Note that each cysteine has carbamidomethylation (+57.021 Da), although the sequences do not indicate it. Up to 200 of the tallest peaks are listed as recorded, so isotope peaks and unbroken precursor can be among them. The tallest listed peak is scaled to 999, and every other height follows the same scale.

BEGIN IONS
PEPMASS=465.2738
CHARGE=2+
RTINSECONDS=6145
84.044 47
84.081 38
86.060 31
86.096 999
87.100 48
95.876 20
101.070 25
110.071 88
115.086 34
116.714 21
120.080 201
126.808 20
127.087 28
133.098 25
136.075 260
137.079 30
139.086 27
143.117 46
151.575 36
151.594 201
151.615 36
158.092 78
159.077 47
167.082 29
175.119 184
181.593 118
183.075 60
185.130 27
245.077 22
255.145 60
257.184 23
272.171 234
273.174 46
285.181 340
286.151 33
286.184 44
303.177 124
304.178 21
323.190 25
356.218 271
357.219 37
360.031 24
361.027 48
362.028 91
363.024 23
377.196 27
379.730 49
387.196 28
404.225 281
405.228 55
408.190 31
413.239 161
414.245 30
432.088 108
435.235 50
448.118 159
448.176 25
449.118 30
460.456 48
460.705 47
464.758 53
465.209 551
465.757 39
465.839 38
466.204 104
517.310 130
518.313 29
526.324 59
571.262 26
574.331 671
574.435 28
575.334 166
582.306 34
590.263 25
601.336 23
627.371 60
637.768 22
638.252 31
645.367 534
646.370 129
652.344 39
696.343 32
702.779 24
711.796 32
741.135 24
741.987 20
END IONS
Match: LELGITQR (95%)
Modified residues: none | Calculated monoisotopic mass: 928.5342 Da | Precursor error: -1.2 ppm | Share of listed intensity explained: 43% | Bonds covered: 5 of 7 | Neutral mass: 928.533 Da | Order not fixed by the main ion series: L1-L3
What each peak is: 84.044 is immonium E-H2O; 86.096 is immonium L/I; 87.100 is immonium L/I iso1; 101.070 is immonium Q; 158.092 is y1-NH3; 175.119 is y1; 286.151 is y2-NH3; 303.177 is y2; 304.178 is y2 iso1; 356.218 is b3; 357.219 is b3 iso1; 387.196 is y3-NH3; 404.225 is y3; 405.228 is y3 iso1; 413.239 is b4; 414.245 is b4 iso1; 517.310 is y4; 518.313 is y4 iso1; 526.324 is b5; 574.331 is y5; 575.334 is y5 iso1; 627.371 is b6

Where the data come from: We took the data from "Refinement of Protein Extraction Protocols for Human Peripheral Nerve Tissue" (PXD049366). The sample under study is from Homo sapiens. The sample: material: sural nerve tissue, fresh frozen; extract: 8 M urea, Bioruptor sonication. Digestion: trypsin. Data were collected with HCD fragmentation on Orbitrap Eclipse.